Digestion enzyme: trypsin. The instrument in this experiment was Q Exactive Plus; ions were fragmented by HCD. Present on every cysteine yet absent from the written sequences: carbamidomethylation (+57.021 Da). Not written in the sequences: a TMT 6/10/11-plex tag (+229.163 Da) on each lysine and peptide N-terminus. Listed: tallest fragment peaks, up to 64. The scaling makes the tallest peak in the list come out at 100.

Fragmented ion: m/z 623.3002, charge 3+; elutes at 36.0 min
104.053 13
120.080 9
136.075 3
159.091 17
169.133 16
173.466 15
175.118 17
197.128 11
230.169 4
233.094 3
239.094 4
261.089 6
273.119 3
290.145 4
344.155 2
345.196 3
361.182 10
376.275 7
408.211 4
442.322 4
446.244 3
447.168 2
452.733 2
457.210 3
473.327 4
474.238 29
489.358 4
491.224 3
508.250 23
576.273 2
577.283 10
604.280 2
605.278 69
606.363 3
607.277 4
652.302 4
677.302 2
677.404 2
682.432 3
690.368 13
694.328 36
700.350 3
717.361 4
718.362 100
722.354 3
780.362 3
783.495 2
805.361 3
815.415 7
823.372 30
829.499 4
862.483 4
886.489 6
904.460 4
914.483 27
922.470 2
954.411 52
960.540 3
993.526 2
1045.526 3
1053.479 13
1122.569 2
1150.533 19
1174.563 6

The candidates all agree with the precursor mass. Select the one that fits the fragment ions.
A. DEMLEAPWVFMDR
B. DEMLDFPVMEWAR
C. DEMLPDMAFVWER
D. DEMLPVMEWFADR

D

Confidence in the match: high, 99%
Peak labels: 175.118 y1 +R; 290.145 y2 +D; 361.182 y3 +A; 508.250 y4 +F; 694.328 y5 +W; 823.372 y6 +E; 954.411 y7 +M; 1053.479 y8 +V; 1150.533 y9 +P; 345.196 b1 +D; 474.238 b2 +E; 605.278 b3 +M; 718.362 b4 +L; 815.415 b5 +P; 914.483 b6 +V; 1045.526 b7 +M; 1174.563 b8 +E; 273.119 y2-NH3; 344.155 y3-NH3; 491.224 y4-NH3; 677.302 y5-NH3; 805.361 y6-H2O; 700.350 b4-H2O; 446.244 a2; 577.283 a3; 690.368 a4; 886.489 a6; 169.133 int. PV-CO; 197.128 int. PV; 233.094 int. EM-CO; 261.089 int. EM; 447.168 int. MEW; 457.210 int. PVME; 104.053 imm. M; 120.080 imm. F; 159.091 imm. W; 230.169 tag ion